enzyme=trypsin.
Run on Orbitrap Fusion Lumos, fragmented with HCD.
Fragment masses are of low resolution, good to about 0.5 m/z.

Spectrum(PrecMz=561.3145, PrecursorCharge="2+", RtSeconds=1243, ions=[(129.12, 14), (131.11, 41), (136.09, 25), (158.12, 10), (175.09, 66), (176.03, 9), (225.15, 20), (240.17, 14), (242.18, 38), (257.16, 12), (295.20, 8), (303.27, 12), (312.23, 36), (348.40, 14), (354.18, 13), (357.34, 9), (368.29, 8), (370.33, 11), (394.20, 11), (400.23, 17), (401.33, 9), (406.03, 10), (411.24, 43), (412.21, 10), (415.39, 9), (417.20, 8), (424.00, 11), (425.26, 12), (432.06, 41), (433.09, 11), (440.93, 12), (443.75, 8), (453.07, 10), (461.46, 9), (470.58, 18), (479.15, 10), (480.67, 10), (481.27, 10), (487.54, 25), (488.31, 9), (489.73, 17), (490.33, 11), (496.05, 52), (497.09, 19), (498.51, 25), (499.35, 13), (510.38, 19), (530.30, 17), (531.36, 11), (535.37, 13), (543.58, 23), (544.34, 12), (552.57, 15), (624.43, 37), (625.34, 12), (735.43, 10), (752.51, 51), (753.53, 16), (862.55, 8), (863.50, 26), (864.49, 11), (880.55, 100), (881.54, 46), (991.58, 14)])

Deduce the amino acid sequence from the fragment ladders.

Given a precursor m/z of 561.3145 and a charge of 2+, the neutral mass equals 1120.614 Da.

In the y series, reading runs from the C-terminus and begins at water plus a proton (19.018):
y1 175.09: +156.07 = R
y2 312.23: +137.14 = H
y3 411.24: +99.01 = V
y4 510.38: +99.14 = V
y5 624.43: +114.05 = N
y6 752.51: +128.08 = K/Q
y7 880.55: +128.04 = K/Q
The last y ion falls 241.07 short of MH+, which corresponds to a mass that would fit K/Q + L/I

The b ladder begins at 1.007 (a proton) and is read from the N-terminus:
b2 242.18: +241.17 = a mass that would fit K/Q + L/I
b3 370.33: +128.15 = K/Q

That gives {241.17}(K/Q)(K/Q)NVVHR; these steps do not settle the rest.

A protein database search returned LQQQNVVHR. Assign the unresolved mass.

LQ weighs 241.143, for the gap of 241.17.
Calculated mass 1120.610 Da; observed 1120.614 Da.

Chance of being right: 99%
Ions assigned: 175.09 (y1); 312.23 (y2); 411.24 (y3); 510.38 (y4); 624.43 (y5); 752.51 (y6); 880.55 (y7); 440.93 (y7²⁺); 242.18 (b2); 370.33 (b3); 158.12 (y1-NH3); 295.20 (y2-NH3); 735.43 (y6-NH3); 863.50 (y7-NH3); 991.58 (y8-NH3); 225.15 (b2-NH3); 481.27 (b4-NH3); 552.57 (precursor-H2O²⁺); 412.21 (y3+i); 625.34 (y5+i); 753.53 (y6+i); 864.49 (y7-NH3+i); 881.54 (y7+i)